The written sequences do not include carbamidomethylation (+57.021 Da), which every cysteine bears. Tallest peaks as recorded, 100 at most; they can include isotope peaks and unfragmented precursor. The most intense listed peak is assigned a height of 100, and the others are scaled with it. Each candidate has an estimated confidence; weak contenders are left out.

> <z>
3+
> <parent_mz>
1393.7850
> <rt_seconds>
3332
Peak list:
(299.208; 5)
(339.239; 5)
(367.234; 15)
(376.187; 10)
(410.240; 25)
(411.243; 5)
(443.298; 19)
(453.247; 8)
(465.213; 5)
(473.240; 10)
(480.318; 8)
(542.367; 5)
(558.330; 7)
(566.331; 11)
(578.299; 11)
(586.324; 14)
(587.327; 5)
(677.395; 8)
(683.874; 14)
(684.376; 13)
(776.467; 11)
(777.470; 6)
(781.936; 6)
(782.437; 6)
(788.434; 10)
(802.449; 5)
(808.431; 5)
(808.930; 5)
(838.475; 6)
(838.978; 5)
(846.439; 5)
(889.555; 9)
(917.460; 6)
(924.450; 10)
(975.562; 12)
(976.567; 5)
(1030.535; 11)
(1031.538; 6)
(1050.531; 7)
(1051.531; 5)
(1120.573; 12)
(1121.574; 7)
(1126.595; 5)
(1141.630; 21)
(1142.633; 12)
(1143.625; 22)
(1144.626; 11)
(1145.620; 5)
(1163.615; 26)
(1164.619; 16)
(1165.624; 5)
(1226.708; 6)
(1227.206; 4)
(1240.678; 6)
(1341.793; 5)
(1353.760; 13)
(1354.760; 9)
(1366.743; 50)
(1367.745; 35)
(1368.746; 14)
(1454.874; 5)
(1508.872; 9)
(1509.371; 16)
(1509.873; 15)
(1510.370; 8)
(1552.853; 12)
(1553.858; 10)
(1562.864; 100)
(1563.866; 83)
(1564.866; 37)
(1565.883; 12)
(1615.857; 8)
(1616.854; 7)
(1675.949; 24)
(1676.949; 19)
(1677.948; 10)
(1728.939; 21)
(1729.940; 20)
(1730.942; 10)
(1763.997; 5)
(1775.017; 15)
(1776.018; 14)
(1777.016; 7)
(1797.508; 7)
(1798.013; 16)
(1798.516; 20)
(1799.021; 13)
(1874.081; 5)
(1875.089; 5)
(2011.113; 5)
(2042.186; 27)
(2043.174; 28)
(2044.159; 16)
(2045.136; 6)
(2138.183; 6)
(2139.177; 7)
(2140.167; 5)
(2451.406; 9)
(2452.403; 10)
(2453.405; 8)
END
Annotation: {"367.23": "internal PAVV", "376.19": "b3", "410.24": "internal PLAQ", "411.24": "internal PLAQ 13C", "443.30": "y4", "453.25": "internal LPQN", "465.21": "internal PYGF", "473.24": "b4", "480.32": "internal PAVVL", "542.37": "y5", "558.33": "a5", "566.33": "internal PQNIL", "578.30": "internal PYGFL", "586.32": "b5", "587.33": "b5 13C", "683.87": "y12++", "684.38": "y12++ 13C", "781.94": "y14++", "782.44": "y14++ 13C", "802.45": "y7", "838.48": "y15++", "838.98": "y15++ 13C", "846.44": "b7", "1050.53": "b9", "1051.53": "b9 13C", "1141.63": "y10", "1142.63": "y10 13C", "1163.62": "b10", "1164.62": "b10 13C", "1165.62": "b10 13C2", "1366.74": "y12", "1367.75": "y12 13C", "1368.75": "y12 13C2", "1508.87": "y28++", "1509.37": "y28++ 13C", "1509.87": "y28++ 13C2", "1510.37": "y28++ 13C3", "1562.86": "y14", "1563.87": "y14 13C", "1564.87": "y14 13C2", "1565.88": "y14 13C3", "1615.86": "b14", "1616.85": "b14 13C", "1675.95": "y15", "1676.95": "y15 13C", "1677.95": "y15 13C2", "1728.94": "b15", "1729.94": "b15 13C", "1730.94": "b15 13C2", "1775.02": "y16", "1776.02": "y16 13C", "1777.02": "y16 13C2", "1797.51": "y33++", "1798.01": "y33++ 13C", "1798.52": "y33++ 13C2", "1799.02": "y33++ 13C3", "1874.08": "y17", "1875.09": "y17 13C", "2042.19": "y19", "2043.17": "y19 13C", "2138.18": "b19", "2139.18": "b19 13C", "2140.17": "b19 13C2", "2451.41": "y23", "2452.40": "y23 13C", "2453.41": "y23 13C2"}
Rank 1: FVEPIPYGFLPQNILPLAQPAVVLPVPQPEIMEVPKAK
Probability correct: 99%
Modified residues: none
Error: +1.8 ppm
Explained intensity: 79%
Cleavages seen: 18 of 37
Organism: Homo sapiens
Measured neutral mass: 4178.333 Da

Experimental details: The specimen is from Homo sapiens. Experimental condition: material: breast milk. The peptide ions were fragmented by HCD.